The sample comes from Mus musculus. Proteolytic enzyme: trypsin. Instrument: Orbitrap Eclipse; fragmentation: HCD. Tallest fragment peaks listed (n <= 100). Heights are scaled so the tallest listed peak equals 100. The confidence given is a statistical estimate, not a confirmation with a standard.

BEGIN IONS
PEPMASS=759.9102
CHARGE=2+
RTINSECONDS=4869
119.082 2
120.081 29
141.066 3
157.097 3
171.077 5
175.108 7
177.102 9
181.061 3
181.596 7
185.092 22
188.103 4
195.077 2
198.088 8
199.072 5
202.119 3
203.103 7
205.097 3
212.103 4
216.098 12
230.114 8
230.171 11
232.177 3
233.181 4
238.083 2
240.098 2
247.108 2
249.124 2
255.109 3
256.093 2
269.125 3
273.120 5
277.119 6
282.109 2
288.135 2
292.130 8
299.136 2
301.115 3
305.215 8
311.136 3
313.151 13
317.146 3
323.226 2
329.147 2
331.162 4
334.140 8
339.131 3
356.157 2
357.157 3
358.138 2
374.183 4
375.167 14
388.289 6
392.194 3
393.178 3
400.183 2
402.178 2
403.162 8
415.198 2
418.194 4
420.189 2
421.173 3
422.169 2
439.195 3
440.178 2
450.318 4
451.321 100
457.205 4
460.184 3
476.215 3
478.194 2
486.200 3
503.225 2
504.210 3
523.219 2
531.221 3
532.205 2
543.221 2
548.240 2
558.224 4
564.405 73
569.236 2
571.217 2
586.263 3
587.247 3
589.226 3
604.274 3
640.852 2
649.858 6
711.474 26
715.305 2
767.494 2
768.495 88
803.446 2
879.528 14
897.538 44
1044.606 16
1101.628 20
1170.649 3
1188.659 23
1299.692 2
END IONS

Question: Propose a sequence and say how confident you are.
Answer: {"TTQSGFEGFLK(tmtpro)": "almost certain, 99%"}

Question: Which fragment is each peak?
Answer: imm(F) at 120.081, a2+ at 175.108, internal GF-CO at 177.102, b2-H2O+ at 185.092, internal QS-CO at 188.103, internal QS-H2O at 198.088, internal TQ-CO at 202.119, b2+ at 203.103, internal GF at 205.097, internal TQ-H2O at 212.103, internal QS at 216.098, internal TQ at 230.114, internal FE-CO at 249.124, internal QSG-H2O at 255.109, internal QSG at 273.120, internal FE at 277.119, internal SGF at 292.130, internal TQS-H2O at 299.136, tag ion at 305.215, b3-H2O+ at 313.151, internal TQS at 317.146, b3+ at 331.162, internal GFE at 334.140, b4-H2O+ at 400.183, b4+ at 418.194, internal QSGF at 420.189, internal SGFE at 421.173, y1+ at 451.321, b5-H2O+ at 457.205, y2+ at 564.405, b6-H2O+ at 604.274, y9-H2O++ at 649.858, y3+ at 711.474, y4+ at 768.495, y5-H2O+ at 879.528, y5+ at 897.538, y6+ at 1044.606, y7+ at 1101.628, y8-H2O+ at 1170.649, y8+ at 1188.659, y9-NH3+ at 1299.692

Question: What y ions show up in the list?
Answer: y1, y2, y3, y4, y5, y6, y7 and y8.

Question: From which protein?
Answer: Uricase (Uox, P25688), residues 165 to 175.

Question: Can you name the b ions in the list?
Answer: b2, b3 and b4.

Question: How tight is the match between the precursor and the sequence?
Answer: The calculated m/z comes out at 759.9098, for an error of +0.5 ppm.